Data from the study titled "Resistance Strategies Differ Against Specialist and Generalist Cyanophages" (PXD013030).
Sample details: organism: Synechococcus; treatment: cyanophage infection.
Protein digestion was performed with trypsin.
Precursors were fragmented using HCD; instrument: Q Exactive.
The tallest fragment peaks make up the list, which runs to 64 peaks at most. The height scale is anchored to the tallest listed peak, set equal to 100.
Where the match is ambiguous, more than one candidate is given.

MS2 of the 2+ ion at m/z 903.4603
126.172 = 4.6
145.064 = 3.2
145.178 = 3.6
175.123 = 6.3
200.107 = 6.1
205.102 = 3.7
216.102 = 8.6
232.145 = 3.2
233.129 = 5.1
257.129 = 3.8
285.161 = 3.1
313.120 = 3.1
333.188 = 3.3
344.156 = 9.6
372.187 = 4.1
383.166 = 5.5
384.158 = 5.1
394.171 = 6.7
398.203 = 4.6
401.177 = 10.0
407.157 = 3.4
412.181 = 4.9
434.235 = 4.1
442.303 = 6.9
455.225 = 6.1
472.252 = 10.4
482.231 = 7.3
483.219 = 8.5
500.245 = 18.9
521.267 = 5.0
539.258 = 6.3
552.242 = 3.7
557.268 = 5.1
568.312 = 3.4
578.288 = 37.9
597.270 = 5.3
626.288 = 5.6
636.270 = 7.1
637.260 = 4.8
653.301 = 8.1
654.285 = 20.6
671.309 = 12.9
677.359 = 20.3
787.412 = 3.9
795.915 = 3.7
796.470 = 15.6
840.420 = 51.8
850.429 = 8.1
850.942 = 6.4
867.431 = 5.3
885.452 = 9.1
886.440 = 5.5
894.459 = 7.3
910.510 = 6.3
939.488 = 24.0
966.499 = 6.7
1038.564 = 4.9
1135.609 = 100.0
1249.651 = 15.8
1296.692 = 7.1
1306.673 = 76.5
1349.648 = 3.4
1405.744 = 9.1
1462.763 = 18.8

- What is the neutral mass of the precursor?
  1804.906 Da, where the mass equals 2 times (m/z − 1.00728).

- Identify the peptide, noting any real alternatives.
  SGAQGVGNPVVYVGSTTGR
Match probability: 0.99

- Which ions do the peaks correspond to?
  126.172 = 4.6 none
145.064 = 3.2 none
145.178 = 3.6 none
175.123 = 6.3 none
200.107 = 6.1 none
205.102 = 3.7 none
216.102 = 8.6 none
232.145 = 3.2 none
233.129 = 5.1 none
257.129 = 3.8 none
285.161 = 3.1 none
313.120 = 3.1 none
333.188 = 3.3 y3+
344.156 = 9.6 b4+
372.187 = 4.1 none
383.166 = 5.5 b5-H2O+
384.158 = 5.1 none
394.171 = 6.7 none
398.203 = 4.6 none
401.177 = 10.0 b5+
407.157 = 3.4 none
412.181 = 4.9 none
434.235 = 4.1 y4+
442.303 = 6.9 none
455.225 = 6.1 none
472.252 = 10.4 a6+
482.231 = 7.3 b6-H2O+
483.219 = 8.5 b6-NH3+
500.245 = 18.9 b6+
521.267 = 5.0 y5+
539.258 = 6.3 b7-H2O+
552.242 = 3.7 none
557.268 = 5.1 b7+
568.312 = 3.4 y11++
578.288 = 37.9 y6+
597.270 = 5.3 none
626.288 = 5.6 none
636.270 = 7.1 none
637.260 = 4.8 none
653.301 = 8.1 b8-H2O+
654.285 = 20.6 b8-NH3+
671.309 = 12.9 b8+
677.359 = 20.3 y7+
787.412 = 3.9 none
795.915 = 3.7 y16++
796.470 = 15.6 none
840.420 = 51.8 y8+
850.429 = 8.1 none
850.942 = 6.4 y18-H2O++
867.431 = 5.3 b10+
885.452 = 9.1 none
886.440 = 5.5 none
894.459 = 7.3 parent-H2O++
910.510 = 6.3 none
939.488 = 24.0 y9+
966.499 = 6.7 b11+
1038.564 = 4.9 y10+
1135.609 = 100.0 y11+
1249.651 = 15.8 y12+
1296.692 = 7.1 none
1306.673 = 76.5 y13+
1349.648 = 3.4 none
1405.744 = 9.1 y14+
1462.763 = 18.8 y15+

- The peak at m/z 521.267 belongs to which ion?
  m/z 521.267 is labelled y5+, which refers to the last 5 residues (STTGR), charge 1+.

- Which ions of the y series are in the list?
  y3, y4, y5, y6, y7, y8, y9, y10, y11, y12, y13, y14, y15 and y16.